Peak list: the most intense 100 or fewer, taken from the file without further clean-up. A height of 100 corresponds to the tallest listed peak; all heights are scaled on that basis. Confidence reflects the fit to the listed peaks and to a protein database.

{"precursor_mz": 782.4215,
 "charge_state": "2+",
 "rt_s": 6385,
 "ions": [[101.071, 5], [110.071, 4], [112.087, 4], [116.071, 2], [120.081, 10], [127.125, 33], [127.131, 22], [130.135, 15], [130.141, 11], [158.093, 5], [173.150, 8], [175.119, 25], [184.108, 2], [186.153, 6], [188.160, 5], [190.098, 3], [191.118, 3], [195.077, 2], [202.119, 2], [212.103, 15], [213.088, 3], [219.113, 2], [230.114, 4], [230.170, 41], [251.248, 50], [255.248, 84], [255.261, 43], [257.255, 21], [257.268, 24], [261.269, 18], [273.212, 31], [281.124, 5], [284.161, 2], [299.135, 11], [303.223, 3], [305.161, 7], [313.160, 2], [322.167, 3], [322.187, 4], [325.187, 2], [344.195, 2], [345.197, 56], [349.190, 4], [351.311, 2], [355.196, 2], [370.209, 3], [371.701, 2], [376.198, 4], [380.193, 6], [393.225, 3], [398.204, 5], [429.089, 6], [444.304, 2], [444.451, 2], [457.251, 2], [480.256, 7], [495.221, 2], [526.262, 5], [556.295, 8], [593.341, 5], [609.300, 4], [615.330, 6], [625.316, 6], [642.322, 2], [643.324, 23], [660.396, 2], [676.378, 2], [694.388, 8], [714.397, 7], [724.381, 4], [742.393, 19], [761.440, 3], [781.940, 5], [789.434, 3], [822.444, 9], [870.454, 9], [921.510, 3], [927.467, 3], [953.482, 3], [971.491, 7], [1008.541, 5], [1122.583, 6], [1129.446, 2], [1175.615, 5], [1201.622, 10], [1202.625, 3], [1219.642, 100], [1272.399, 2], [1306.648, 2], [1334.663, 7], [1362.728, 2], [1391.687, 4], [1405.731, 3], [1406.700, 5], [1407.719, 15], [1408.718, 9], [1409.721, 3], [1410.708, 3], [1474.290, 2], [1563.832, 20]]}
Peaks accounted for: y1 = 175.119 | y2 = 322.187 | y3 = 393.225 | y4 = 480.256 | y5 = 593.341 | y6 = 694.388 | y7 = 822.444 | y8 = 921.510 | y9 = 1008.541 | y10 = 1122.583 | y11 = 1219.642 | b1 = 345.197 | b3 = 556.295 | b4 = 643.324 | b5 = 742.393 | b6 = 870.454 | b7 = 971.491 | y1-17 = 158.093 | y2-17 = 305.161 | y3-17 = 376.198 | y6-18 = 676.378 | y11-18 = 1201.622 | b4-18 = 625.316 | b5-18 = 724.381 | b7-18 = 953.482 | a4 = 615.330 | a5 = 714.397 | prec = 1563.832 | int PNS-18 = 281.124 | int PNS = 299.135 | int PNSV = 398.204 | int PNSVQ = 526.262 | immonium Q = 101.071 | immonium R-17 = 112.087 | immonium F = 120.081 | tag ion = 230.170 | tag reporter = 127.125 | tag reporter = 127.131 | tag reporter = 130.135 | tag reporter = 130.141 | y11-18 13C = 1202.625
Likeliest peptide: (+229.16)-DPNSVQTLSAFR
ID confidence: high
Molecular formula: C65[13C]4H111N18[15N]O22 | Precursor mass error: +1.8 ppm | Backbone bonds with an ion: 11 of 11 | Precursor neutral mass: 1562.828 Da | Stretches of unproven order: none

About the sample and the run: The biological source of the sample is Cyprinodon variegatus. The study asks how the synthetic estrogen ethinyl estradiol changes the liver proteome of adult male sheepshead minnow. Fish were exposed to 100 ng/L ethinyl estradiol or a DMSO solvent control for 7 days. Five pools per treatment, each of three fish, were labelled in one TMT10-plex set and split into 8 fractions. The sample: run type: fraction series; material: liver; sex: male; TMT mix: 5 ethinyl estradiol 100 ng/L pools and 5 solvent control (DMSO) pools; time: 7 days exposure. Digestion protease: trypsin. Spectra from LTQ Orbitrap Elite.